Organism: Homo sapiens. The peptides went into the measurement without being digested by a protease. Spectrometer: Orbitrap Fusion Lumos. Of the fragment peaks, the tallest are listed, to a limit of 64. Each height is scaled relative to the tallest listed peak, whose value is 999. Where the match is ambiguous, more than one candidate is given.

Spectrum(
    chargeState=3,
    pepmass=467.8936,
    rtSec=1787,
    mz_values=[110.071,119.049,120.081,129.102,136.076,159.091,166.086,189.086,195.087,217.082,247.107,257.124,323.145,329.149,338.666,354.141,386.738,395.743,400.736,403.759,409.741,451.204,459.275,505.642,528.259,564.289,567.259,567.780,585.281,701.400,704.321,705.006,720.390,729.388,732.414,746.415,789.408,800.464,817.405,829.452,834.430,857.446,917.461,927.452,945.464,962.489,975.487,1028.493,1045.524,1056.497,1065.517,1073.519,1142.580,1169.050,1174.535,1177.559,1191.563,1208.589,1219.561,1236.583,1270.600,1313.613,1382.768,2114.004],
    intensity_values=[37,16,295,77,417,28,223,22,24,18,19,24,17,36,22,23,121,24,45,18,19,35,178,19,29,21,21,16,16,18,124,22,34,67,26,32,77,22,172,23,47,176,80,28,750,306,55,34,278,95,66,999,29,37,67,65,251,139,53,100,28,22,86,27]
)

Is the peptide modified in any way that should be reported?
None.

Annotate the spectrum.
Imm-H 110.071, Imm-F 120.081, Imm-Y 136.076, y1 166.086, a2 189.086, HG internal 195.087, b2 217.082, QQ internal 257.124, y2 329.149, b3 354.141, b9-H2O(2+) 528.259, b5 567.259, b6 704.321, a7 789.408, b7 817.405, b8-H2O 927.452, b8 945.464, a9 1045.524, b9-NH3 1056.497, b9 1073.519, a10 1208.589, b10-NH3 1219.561, b10 1236.583

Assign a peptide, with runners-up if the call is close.
#1 SEHGRHLQQYF: 0.99

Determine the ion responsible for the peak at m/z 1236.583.
Peak m/z 1236.583 -> b10: the first 10 residues (SEHGRHLQQY), charge 1+.

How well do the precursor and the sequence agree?
Compared with the calculated m/z (467.8935), the error amounts to +0.3 ppm.

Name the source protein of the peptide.
Ubiquitin carboxyl-terminal hydrolase 9X (USP9X, Q93008), residues 2169 to 2179.

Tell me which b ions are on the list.
b2, b3, b5, b6, b7, b8, b9 and b10.